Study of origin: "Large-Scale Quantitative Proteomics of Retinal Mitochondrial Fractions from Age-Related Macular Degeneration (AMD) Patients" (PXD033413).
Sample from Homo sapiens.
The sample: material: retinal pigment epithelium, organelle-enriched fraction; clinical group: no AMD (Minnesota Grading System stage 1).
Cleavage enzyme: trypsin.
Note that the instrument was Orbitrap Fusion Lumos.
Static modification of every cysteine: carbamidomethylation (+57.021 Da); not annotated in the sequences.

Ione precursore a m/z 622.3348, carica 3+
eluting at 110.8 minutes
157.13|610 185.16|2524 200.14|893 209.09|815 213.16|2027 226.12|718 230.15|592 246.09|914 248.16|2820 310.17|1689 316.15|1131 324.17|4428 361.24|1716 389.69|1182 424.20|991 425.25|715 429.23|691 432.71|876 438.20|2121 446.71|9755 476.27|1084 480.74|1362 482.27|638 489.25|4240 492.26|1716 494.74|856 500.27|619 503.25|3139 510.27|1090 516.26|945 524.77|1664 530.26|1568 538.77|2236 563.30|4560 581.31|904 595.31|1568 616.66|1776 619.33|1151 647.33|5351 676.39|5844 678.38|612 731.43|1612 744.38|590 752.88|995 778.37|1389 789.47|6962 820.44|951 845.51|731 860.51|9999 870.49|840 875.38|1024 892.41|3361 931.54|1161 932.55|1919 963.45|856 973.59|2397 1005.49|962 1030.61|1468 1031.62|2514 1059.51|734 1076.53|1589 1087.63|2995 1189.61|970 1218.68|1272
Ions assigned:
y2 +TK	248.16
y3 +L	361.24
y4 +D	476.27
y5 +S	563.30
y6 +L	676.39
y7 +L	789.47
y8 +A	860.51
y9 +I	973.59
y10 +N	1087.63
y11 +M	1218.68
y16^2	820.44
b2 +KN[Ammonia-loss]	226.12
b6	510.27
b7 +H	647.33
b7^2	324.17
b8 +M	778.37
b8^2	389.69
b9 +N	892.41
b9^2	446.71
b10 +I	1005.49
b10^2	503.25
b11 +A	1076.53
b11^2	538.77
b12 +L	1189.61
b12^2	595.31
b15^2 +LSD	752.88
y2-H2O	230.15
b2-NH3	209.09
b6-H2O	492.26
b9-NH3	875.38
b9-NH3^2	438.20
b10-NH3^2	494.74
b11-NH3	1059.51
b11-NH3^2	530.26
a6	482.27
a7	619.33
parent-NH3^3	616.66
internal MN	246.09
internal LSD	316.15
internal LLSD	429.23
Possible identities: {"KN[Ammonia-loss]GGLGHMNIALLSDLTK": "moderate, 75%"}
Precursor neutral mass: 1863.983 Da